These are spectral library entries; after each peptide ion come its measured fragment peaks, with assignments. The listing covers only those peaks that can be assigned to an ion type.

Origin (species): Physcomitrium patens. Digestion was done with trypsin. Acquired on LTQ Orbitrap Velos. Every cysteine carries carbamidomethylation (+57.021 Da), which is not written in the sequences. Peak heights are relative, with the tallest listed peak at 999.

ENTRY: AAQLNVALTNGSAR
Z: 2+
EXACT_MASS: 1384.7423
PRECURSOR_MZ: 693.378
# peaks
x:175.118 y:12 label:y1
x:271.139 y:57 label:b3
x:390.209 y:12 label:y4
x:481.238 y:27 label:b5-NH3
x:498.265 y:17 label:b5
x:504.253 y:27 label:y5
x:580.311 y:23 label:b6-NH3
x:597.330 y:30 label:b6
x:605.298 y:135 label:y6
x:613.331 y:30 label:y12-H2O++
x:718.382 y:223 label:y7
x:789.419 y:974 label:y8
x:888.487 y:349 label:y9
x:985.501 y:81 label:y10-NH3
x:1002.530 y:999 label:y10
x:1115.615 y:612 label:y11
END
Reliability: 0.99